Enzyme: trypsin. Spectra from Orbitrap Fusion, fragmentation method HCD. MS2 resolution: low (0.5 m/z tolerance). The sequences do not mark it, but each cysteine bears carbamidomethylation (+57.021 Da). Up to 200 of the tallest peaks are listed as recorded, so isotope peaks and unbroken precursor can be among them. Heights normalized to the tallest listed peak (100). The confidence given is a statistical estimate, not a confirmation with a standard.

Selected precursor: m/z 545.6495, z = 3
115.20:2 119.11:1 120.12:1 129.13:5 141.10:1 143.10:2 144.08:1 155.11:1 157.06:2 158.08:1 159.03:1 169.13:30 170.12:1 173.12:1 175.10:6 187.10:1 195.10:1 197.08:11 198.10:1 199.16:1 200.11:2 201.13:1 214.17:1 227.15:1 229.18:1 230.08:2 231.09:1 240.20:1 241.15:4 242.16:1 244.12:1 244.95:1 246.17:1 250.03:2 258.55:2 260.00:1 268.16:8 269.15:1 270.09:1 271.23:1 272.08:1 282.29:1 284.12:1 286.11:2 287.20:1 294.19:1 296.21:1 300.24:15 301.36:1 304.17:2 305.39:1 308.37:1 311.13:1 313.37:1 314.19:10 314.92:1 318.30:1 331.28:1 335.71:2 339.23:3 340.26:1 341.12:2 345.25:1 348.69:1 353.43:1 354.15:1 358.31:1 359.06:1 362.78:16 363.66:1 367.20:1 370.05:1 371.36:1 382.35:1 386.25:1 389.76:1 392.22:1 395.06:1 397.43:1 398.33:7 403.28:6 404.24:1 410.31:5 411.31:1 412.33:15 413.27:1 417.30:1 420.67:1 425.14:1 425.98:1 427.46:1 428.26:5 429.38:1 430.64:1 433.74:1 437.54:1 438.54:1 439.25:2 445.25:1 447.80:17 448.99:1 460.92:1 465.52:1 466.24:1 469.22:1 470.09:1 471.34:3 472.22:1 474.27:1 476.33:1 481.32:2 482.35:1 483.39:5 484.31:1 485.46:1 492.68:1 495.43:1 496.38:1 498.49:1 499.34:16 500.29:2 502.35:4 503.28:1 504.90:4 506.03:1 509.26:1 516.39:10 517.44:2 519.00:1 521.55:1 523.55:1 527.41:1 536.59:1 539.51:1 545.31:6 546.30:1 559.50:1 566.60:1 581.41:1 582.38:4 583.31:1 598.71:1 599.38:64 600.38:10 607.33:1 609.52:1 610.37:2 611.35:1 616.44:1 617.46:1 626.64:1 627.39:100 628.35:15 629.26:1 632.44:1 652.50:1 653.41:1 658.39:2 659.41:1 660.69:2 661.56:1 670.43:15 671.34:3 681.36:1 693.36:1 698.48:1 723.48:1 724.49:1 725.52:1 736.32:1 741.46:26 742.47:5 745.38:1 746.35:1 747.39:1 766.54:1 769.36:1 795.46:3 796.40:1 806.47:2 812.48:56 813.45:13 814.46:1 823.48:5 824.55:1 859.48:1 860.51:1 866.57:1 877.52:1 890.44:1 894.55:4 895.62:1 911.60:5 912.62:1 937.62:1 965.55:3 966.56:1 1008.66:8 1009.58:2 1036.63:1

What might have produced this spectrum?
RLASAQPVAAAPVVER [0.99]

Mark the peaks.
a1	129.13
y1	175.10
y5++	300.24
b6++	314.19
y6++	335.71
b3	341.12
b7++	362.78
y3	403.28
y3 isotope	404.24
b4-H2O	410.31
b4-H2O isotope	411.31
b8++	412.33
b4	428.26
b4 isotope	429.38
a5	471.34
b10++	483.39
b5	499.34
b5 isotope	500.29
y4	502.35
y4 isotope	503.28
y10++	504.90
y5-NH3	582.38
y5-NH3 isotope	583.31
y5	599.38
y5 isotope	600.38
b6-NH3	610.37
b6-NH3 isotope	611.35
b6	627.39
b6 isotope	628.35
y6	670.43
y6 isotope	671.34
y7	741.46
y7 isotope	742.47
y8	812.48
y8 isotope	813.45
b8	823.48
b8 isotope	824.55
b9	894.55
b9 isotope	895.62
y9	911.60
y9 isotope	912.62
b10	965.55
b10 isotope	966.56
y10	1008.66
y10 isotope	1009.58

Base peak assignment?
m/z 627.39 is assigned as b6, that is, the first 6 residues (RLASAQ), charge 1+.

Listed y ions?
y1, y3, y4, y5, y6, y7, y8, y9 and y10.

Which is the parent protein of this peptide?
Uncharacterized protein (N4G62_15305, A0ABU5LTY7, Sphingomonas sanguinis), residues 71 to 86.

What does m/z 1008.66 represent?
What appears at m/z 1008.66 is y10, namely the last 10 residues (PVAAAPVVER), charge 1+.